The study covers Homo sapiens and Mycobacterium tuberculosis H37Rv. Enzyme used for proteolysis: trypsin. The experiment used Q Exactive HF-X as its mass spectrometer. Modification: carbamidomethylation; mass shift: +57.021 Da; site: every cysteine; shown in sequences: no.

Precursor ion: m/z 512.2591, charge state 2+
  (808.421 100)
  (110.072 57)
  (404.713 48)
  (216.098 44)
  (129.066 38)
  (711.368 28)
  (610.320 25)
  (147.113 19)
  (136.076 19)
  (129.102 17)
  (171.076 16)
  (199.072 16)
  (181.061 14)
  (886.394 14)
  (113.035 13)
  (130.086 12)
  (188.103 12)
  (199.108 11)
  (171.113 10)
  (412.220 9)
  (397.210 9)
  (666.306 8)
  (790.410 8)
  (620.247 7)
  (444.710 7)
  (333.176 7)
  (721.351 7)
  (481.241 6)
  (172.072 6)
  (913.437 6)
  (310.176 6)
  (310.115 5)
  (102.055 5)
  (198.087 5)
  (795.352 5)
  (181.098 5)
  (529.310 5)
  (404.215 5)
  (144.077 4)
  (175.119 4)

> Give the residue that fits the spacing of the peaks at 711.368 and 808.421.
Difference 97.053, in line with proline (P) (residue mass 97.053).

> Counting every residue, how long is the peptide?
Number of residues: 9.

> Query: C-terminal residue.
K, lysine.

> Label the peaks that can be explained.
- 129.102: y1-H2O
- 130.086: y1-NH3
- 136.076: Imm-Y
- 147.113: y1
- 171.113: int. PT-CO
- 181.098: int. PT-H2O
- 188.103: a2
- 198.087: b2-H2O
- 199.072: b2-NH3
- 199.108: int. PT
- 216.098: b2
- 310.176: y2
- 397.210: y3
- 404.713: y7²⁺
- 412.220: int. NPTV
- 610.320: y5
- 711.368: y6
- 790.410: y7-H2O
- 808.421: y7

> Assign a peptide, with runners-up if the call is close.
TNPTVNSYK (99%)